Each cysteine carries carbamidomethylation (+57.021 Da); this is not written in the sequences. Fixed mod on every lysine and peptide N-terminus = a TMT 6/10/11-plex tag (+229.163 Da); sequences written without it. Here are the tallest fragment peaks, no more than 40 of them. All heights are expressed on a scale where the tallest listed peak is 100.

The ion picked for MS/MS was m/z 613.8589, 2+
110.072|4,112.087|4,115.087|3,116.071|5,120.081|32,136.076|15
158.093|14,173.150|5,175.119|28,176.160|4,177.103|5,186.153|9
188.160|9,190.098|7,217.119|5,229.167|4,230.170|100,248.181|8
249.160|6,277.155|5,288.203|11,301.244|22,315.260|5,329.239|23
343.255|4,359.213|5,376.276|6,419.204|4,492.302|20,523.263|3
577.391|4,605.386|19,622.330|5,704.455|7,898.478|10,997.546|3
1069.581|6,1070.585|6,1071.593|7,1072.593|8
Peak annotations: 230.170 intact tag; 120.081 immonium F; 175.119 y(1); 329.239 b(1); 301.244 a(1); 492.302 b(2); 605.386 b(3); 136.076 immonium Y; 158.093 y(1)-NH3; 898.478 y(8); 704.455 b(4); 249.160 internal-YL-CO; 277.155 internal-YL; 622.330 y(6); 419.204 y(4)-NH3; 577.391 a(3); 112.087 immonium R-NH3; 523.263 y(5)
Best match: VYLVSGGFR [almost certain, 99%]
Modified residues: only the fixed ones; Calculated mass: 1225.7022 Da; Precursor mass error: +0.9 ppm; Cleavages seen: 5 of 8; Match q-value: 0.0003; Residues the ladder does not order: S5-F8

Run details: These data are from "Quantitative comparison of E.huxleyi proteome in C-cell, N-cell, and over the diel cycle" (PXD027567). Organism of origin: Emiliania huxleyi. Protein digestion was performed with trypsin. Instrument = Q Exactive HF; fragmentation = HCD.